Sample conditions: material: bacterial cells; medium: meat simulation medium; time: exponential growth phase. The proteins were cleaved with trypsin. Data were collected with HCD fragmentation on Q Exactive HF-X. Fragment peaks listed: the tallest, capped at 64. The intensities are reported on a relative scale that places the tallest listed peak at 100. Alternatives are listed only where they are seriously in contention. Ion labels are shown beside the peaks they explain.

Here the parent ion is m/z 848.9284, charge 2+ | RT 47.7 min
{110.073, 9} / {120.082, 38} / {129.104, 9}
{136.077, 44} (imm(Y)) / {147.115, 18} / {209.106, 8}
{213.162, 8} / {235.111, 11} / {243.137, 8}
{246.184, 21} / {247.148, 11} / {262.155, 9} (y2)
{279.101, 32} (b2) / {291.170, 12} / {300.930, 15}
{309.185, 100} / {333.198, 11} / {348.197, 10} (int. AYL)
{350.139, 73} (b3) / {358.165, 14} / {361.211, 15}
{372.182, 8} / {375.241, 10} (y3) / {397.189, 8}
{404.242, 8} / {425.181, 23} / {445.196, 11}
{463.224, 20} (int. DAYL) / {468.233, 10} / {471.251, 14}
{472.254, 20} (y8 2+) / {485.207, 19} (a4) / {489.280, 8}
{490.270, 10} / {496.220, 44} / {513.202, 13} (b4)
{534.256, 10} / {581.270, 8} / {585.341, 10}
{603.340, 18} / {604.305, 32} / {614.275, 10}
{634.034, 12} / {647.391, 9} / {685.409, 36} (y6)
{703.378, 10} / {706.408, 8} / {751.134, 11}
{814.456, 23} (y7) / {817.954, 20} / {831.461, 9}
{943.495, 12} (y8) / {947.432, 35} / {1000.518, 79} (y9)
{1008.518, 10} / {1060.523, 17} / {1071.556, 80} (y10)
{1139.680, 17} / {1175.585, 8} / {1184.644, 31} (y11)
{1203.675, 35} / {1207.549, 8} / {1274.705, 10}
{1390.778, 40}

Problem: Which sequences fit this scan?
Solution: YDAYLAGEEPNVLSR (confidence 0.90)

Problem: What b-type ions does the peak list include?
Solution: b2, b3 and b4.

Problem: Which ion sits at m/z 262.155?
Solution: m/z: 262.155 | Ion: y2 | Description: the last 2 residues (SR), charge 1+

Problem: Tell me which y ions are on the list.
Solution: y2, y3, y6, y7, y8, y9, y10 and y11.